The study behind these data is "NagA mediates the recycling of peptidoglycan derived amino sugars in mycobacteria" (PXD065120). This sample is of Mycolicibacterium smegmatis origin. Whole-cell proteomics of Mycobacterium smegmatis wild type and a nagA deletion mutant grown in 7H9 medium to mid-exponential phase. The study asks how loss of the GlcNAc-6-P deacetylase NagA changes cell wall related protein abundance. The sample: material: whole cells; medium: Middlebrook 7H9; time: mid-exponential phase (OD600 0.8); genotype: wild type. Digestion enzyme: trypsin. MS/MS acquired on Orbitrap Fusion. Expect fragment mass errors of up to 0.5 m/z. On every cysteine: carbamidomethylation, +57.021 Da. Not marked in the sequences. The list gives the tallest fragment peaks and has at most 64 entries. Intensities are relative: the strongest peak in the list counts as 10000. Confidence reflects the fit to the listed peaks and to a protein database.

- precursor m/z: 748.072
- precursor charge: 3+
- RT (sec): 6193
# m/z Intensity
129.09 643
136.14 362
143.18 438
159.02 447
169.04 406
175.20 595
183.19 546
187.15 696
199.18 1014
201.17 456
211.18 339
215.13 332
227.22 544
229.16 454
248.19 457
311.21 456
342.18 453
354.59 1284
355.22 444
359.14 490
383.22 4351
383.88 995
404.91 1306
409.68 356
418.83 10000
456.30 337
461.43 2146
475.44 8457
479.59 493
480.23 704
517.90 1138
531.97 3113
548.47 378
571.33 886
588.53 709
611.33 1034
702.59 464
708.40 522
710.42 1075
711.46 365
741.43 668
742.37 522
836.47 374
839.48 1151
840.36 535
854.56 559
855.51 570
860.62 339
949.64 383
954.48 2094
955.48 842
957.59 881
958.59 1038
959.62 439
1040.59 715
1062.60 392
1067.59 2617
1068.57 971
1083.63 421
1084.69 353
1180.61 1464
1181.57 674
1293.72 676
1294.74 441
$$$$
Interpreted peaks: 175.20 y1; 480.23 y4; 611.33 y5; 710.42 y6; 839.48 y7; 954.48 y8; 1067.59 y9; 1180.61 y10; 1293.72 y11; 571.33 b5; 708.40 b6; 383.22 b7^2+; 418.83 b8^2+; 949.64 b9; 475.44 b9^2+; 1062.60 b10; 531.97 b10^2+; 702.59 b13^2+; 129.09 a1; 711.46 y6 iso1; 840.36 y7 iso1; 955.48 y8 iso1; 1068.57 y9 iso1; 1181.57 y10 iso1; 1294.74 y11 iso1
Best candidate: RITAEHGALLILDEVMTGFR
Certainty: confident
Molecular formula: C99H164N28O29S
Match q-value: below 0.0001
From protein: Glutamate-1-semialdehyde 2,1-aminomutase (hemL, A0QR33)
Residues: 243-262
Measured neutral mass: 2241.194 Da
Order taken from the database: R1-E5, T17-F19